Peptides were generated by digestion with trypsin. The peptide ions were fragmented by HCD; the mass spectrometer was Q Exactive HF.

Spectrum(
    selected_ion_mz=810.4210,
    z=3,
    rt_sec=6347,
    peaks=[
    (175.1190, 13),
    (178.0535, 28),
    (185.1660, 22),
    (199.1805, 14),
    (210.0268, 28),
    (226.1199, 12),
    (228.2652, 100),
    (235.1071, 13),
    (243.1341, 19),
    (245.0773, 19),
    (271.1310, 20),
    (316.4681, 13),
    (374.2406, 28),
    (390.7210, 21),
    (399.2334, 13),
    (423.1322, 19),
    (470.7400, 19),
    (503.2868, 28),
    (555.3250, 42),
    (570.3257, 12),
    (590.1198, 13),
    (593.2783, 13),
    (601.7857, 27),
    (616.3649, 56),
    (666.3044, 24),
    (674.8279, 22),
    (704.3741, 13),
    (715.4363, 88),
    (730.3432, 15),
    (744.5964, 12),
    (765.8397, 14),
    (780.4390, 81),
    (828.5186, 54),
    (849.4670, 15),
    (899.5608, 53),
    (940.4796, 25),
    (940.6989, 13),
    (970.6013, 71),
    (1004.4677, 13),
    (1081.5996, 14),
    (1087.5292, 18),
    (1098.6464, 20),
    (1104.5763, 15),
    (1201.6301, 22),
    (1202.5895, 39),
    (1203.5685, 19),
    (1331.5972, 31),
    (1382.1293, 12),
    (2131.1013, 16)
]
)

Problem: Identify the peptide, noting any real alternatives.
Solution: LGLRDPQC(+57.02)FDEQAAIVLENLK (99%)

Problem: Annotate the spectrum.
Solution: 715.4363 -> y6, 780.4390 -> b7, 970.6013 -> y9, 616.3649 -> y5, 828.5186 -> y7, 899.5608 -> y8, 555.3250 -> b5, 1331.5972 -> b11, 503.2868 -> y4, 374.2406 -> y3, 601.7857 -> b10^2, 940.4796 -> b8, 666.3044 -> b11^2, 390.7210 -> b7^2, 1098.6464 -> y10, 470.7400 -> b8^2, 243.1341 -> LE internal, 423.1322 -> C(+57.02)FD internal, 245.0773 -> DE internal, 1087.5292 -> b9, 730.3432 -> b12^2, 765.8397 -> b13^2, 593.2783 -> b10-17^2, 226.1199 -> PQ internal

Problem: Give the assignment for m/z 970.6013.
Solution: m/z 970.6013 is y9: the last 9 residues (AAIVLENLK), charge 1+.

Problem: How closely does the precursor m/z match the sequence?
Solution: theoretical_mz=810.4213; error=-0.4 ppm.

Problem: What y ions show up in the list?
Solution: y3, y4, y5, y6, y7, y8, y9 and y10.